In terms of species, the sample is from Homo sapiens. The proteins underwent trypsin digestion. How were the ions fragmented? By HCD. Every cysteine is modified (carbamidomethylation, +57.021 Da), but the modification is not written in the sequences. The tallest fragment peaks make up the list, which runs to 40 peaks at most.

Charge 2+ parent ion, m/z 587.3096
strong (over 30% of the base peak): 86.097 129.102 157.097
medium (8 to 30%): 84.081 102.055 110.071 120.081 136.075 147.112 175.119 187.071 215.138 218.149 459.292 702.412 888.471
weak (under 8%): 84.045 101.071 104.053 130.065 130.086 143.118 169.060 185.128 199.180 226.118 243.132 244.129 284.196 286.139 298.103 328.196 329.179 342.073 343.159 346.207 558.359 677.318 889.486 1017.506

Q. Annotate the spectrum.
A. {"147.112": "y1 +K", "218.149": "y2 +A", "346.207": "y3 +Q", "459.292": "y4 +L", "558.359": "y5 +V", "702.412": "y7 +GS", "888.471": "y9 +GE", "157.097": "b1 +(+43.01)-I", "286.139": "b2 +E", "343.159": "b3 +G", "130.086": "y1-NH3", "328.196": "y3-H2O", "329.179": "y3-NH3", "129.102": "a1", "169.060": "int. EG-H2O", "187.071": "int. EG", "226.118": "int. GSV-H2O", "244.129": "int. GSV", "84.045": "immonium E-H2O", "84.081": "immonium K-NH3", "86.097": "immonium L/I", "101.071": "immonium Q", "102.055": "immonium E"}

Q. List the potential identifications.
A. (+43.01)-IEGEGSVLQAK 99%

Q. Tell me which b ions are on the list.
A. b1, b2 and b3.

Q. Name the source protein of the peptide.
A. Major vault protein (MVP, Q14764), residues 735 to 745.

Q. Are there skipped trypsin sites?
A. No, none.